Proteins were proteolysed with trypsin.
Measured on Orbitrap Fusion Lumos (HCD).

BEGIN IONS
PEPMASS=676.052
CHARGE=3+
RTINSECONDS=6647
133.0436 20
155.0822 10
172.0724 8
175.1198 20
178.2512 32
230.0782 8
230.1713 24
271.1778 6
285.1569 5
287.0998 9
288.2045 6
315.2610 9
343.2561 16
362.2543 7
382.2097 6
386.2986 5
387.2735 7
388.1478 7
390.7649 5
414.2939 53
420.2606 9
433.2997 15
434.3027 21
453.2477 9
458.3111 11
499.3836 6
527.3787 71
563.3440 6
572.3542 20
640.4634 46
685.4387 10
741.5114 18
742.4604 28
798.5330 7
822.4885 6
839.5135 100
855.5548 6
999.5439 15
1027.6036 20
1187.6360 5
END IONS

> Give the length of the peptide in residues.
18 residues long.

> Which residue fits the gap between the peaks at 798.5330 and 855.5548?
Gap of 57.0218 observed, consistent with residue mass 57.0215 for glycine (G).

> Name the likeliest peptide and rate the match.
[+229.1629]-LAILTGGGDC[+57.0215]PGLNAVIR [confident, 99%]

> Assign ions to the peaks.
175.1198 (y1); 288.2045 (y2); 387.2735 (y3); 458.3111 (y4); 572.3542 (y5); 685.4387 (y6); 742.4604 (y7); 839.5135 (y8); 420.2606 (y8^2); 999.5439 (y9); 343.2561 (b1); 414.2939 (b2); 527.3787 (b3); 640.4634 (b4); 741.5114 (b5); 798.5330 (b6); 855.5548 (b7); 1027.6036 (b9); 1187.6360 (b10); 271.1778 (y2-NH3); 822.4885 (y8-NH3); 315.2610 (a1); 386.2986 (a2); 499.3836 (a3); 155.0822 (internal PG); 172.0724 (internal GGG); 230.0782 (internal GGD); 285.1569 (internal GLN); 287.0998 (internal GGGD); 382.2097 (internal PGLN); 453.2477 (internal PGLNA); 133.0436 (C(cam) immonium); 230.1713 (tag ion)

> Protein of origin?
ATP-dependent 6-phosphofructokinase (pfkA, B8FUE2), residues 18 to 35.

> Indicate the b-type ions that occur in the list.
b1, b2, b3, b4, b5, b6, b7, b9 and b10.

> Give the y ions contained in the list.
y1, y2, y3, y4, y5, y6, y7, y8 and y9.

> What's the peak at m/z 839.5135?
m/z 839.5135 is assigned as y8, that is, the last 8 residues (PGLNAVIR), charge 1+.